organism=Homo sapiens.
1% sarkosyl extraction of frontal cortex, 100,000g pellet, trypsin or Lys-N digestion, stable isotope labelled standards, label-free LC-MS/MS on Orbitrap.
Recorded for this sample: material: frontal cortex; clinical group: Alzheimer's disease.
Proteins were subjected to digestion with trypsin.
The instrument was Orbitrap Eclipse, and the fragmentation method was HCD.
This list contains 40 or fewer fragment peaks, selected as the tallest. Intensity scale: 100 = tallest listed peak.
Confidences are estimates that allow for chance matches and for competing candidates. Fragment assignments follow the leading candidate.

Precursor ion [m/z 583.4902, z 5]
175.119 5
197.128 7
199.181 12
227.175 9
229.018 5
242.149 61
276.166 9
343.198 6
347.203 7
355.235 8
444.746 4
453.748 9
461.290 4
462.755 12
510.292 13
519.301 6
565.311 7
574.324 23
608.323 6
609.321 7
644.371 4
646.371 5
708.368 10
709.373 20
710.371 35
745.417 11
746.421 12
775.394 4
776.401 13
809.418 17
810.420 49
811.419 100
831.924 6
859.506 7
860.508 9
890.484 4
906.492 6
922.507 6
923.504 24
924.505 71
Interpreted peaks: 175.119 = y1, 227.175 = b2, 199.181 = a2
Best match: LLVLDGDPHSDYINANYIDGYHRPR [60%]
Neutral mass: 2912.415 Da
Probable second peptide in the scan: GAILTTM[Oxidation]LATR (2+), giving 242.149 = b3, 276.166 = y2, 347.203 = y3, 355.235 = b4, 708.368 = y6, 809.418 = y7, 922.507 = y8